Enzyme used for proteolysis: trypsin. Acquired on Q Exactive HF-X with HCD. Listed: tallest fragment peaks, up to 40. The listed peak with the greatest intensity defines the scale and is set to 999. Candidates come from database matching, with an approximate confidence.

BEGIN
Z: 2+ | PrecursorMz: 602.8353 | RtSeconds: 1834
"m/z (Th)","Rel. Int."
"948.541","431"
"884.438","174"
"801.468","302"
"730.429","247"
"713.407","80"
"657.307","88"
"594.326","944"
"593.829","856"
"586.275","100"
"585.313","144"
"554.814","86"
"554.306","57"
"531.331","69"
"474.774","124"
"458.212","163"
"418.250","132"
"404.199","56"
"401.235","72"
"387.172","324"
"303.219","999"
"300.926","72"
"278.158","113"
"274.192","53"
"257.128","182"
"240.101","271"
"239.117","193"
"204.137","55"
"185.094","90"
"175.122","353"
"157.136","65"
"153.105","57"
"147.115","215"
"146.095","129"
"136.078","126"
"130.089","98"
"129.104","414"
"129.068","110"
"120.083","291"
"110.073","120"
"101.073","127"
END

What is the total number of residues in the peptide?
It contains 10 residues.

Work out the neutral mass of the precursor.
It comes to 1203.656 Da, via (m/z − 1.00728) × 2.

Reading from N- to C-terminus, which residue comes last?
Arginine (R).

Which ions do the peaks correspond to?
- y1 +R, 175.122
- y2 +K, 303.219
- y3 +D, 418.250
- y4 +I, 531.331
- y6 +QA, 730.429
- y7 +A, 801.468
- y7++, 401.235
- y8 +F, 948.541
- y8++, 474.774
- b2 +QQ, 257.128
- b3 +F, 404.199
- y6-NH3, 713.407
- b2-H2O, 239.117
- b2-NH3, 240.101
- b3-NH3, 387.172
- b4-NH3, 458.212
- b5-NH3, 586.275
- b6-NH3, 657.307
- b8-H2O, 884.438
- a1, 101.073
- p-H2O++, 593.829
- p-NH3++, 594.326
- imm(F), 120.083

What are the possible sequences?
{"QQFAQAIDKR": "firm, 99%"}

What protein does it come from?
LLM class flavin-dependent oxidoreductase (CNY62_03525, A0A1D2LN80, Brochothrix thermosphacta), residues 280 to 289 (not unique: other genes encoding it, 1).